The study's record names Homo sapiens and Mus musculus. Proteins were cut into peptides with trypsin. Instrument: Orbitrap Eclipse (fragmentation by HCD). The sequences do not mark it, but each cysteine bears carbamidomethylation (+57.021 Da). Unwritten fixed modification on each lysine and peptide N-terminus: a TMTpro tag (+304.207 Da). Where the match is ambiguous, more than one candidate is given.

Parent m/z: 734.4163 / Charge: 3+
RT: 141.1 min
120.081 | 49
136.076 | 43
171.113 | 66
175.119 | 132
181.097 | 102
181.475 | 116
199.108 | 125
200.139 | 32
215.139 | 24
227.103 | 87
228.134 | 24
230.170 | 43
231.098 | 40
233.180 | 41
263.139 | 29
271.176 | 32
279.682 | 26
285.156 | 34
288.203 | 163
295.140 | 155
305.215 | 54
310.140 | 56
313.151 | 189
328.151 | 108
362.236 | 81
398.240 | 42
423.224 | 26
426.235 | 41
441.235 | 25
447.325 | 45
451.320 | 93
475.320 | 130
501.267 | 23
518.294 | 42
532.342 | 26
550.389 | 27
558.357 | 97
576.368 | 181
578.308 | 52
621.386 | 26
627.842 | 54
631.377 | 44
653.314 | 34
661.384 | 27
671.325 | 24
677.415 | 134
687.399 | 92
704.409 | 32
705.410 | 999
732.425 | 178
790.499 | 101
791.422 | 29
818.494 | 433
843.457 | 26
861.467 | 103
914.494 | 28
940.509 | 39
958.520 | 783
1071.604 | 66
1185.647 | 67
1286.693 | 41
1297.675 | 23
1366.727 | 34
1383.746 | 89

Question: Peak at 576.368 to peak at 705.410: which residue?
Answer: Delta = 129.042; match: glutamate (E) (residue mass 129.043).

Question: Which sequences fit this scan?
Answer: GLTEIPTNLPETITEIR (high)

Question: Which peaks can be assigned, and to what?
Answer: 171.113 [int. PT-CO] | 175.119 [y(1)] | 181.097 [int. PT-H2O] | 199.108 [int. PT] | 200.139 [int. NL-CO] | 215.139 [int. LT] | 227.103 [int. PE] | 228.134 [int. NL] | 231.098 [int. TE] | 271.176 [y(2)-NH3] | 288.203 [y(2)] | 295.140 [int. PTN-H2O] | 305.215 [tag ion] | 310.140 [int. PET-H2O] | 313.151 [int. PTN] | 328.151 [int. PET] | 362.236 [b(1)] | 426.235 [int. IPTN] | 441.235 [int. TEIP] | 447.325 [a(2)] | 475.320 [b(2)] | 501.267 [y(4)-NH3] | 518.294 [y(4)] | 558.357 [b(3)-H2O] | 576.368 [b(3)] | 631.377 [y(5)] | 671.325 [int. PETITE] | 677.415 [a(4)] | 687.399 [b(4)-H2O] | 705.410 [b(4)] | 732.425 [y(6)] | 790.499 [a(5)] | 818.494 [b(5)] | 843.457 [y(7)-H2O] | 861.467 [y(7)] | 940.509 [y(8)-H2O] | 958.520 [y(8)] | 1071.604 [y(9)] | 1185.647 [y(10)] | 1286.693 [y(11)] | 1366.727 [y(12)-NH3] | 1383.746 [y(12)]

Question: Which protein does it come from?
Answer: Slit homolog 2 protein (SLIT2, O94813, Homo sapiens), residues 290 to 306; the same sequence is also encoded elsewhere (other genes: 1).

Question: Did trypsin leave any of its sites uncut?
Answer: Missed cleavages: none.

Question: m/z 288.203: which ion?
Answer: Peak at m/z 288.203, assigned y(2): the last 2 residues (IR), charge 1+.

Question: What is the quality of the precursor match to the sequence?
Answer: -0.2 ppm, based on a calculated m/z of 734.4165.